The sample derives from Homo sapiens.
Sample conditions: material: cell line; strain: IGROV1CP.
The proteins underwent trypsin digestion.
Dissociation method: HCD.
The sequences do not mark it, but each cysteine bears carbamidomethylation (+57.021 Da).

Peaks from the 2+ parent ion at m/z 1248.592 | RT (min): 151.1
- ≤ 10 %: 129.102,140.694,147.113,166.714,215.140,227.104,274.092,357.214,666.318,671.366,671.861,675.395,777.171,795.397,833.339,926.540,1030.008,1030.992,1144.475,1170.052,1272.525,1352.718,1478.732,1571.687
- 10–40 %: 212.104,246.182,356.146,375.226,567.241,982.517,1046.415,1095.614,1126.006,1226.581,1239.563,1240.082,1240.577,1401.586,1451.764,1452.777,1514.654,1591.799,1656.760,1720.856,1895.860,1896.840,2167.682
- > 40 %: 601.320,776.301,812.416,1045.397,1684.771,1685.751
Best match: TGCERGDGPDVQELGLPNPEEVK
Confidence: 0.99
PTMs: only the fixed ones; Elemental formula: C103H166N30O40S; Theoretical neutral mass: 2495.1598 Da; Bonds covered: 12 of 22; Species: Homo sapiens; Precursor neutral mass: 2495.169 Da; Order not fixed by the main ion series: T1-D7, G8-D10, P17-N18, P19-E20
Labelled peaks: {"812.416": "y7", "601.320": "y5", "1684.771": "b16", "776.301": "b7", "1045.397": "b10", "1240.577": "parent-17^2 isotope", "1720.856": "y16", "1895.860": "b18", "1239.563": "parent-18^2", "212.104": "int(PN)", "1656.760": "a16", "356.146": "int(PEE)", "1514.654": "b14", "1452.777": "y13 isotope", "1240.082": "parent-17^2", "567.241": "int(PNPEE)", "982.517": "y9", "1401.586": "b13", "1451.764": "y13", "1095.614": "y10", "246.182": "y2", "375.226": "y3", "1126.006": "b21^2", "1144.475": "b11", "1571.687": "b15", "1352.718": "y12", "1272.525": "b12", "227.104": "int(PE)", "147.113": "y1", "129.102": "y1-18", "357.214": "y3-18", "795.397": "y7-17"}